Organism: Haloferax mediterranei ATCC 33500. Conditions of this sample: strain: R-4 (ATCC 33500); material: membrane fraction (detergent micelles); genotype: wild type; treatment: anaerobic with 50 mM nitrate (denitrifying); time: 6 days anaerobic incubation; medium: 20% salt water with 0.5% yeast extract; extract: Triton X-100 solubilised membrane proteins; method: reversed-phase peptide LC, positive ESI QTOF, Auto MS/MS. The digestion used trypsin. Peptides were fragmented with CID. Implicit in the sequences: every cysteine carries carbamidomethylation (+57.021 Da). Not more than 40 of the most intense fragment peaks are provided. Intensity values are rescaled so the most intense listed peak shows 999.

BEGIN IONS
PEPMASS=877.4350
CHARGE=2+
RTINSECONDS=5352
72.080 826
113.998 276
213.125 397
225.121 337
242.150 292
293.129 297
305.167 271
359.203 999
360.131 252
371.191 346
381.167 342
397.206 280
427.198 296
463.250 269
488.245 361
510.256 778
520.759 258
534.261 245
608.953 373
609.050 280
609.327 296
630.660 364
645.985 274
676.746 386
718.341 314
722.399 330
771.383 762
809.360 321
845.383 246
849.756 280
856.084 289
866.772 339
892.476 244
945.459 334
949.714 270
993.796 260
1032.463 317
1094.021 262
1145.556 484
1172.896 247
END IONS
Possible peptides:
- [+26.0157]-VSPEAVLQWTEEPSR, probability 85%
Mass error: -7.3 ppm
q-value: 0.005
From protein: Extracellular solute-binding protein (rbsB-2, I3R826)
Location: 311-325
Species: Haloferax mediterranei
Fragment annotation:
y_3: 359.203
y_4: 488.245
y_6: 718.341
y_8: 1032.463
y_9: 1145.556
y_13^2: 771.383
b_2: 213.125
b_5: 510.256
b_6: 609.327
b_7: 722.399
internal-LQ: 242.150
internal-PEAV: 397.206
imm V: 72.080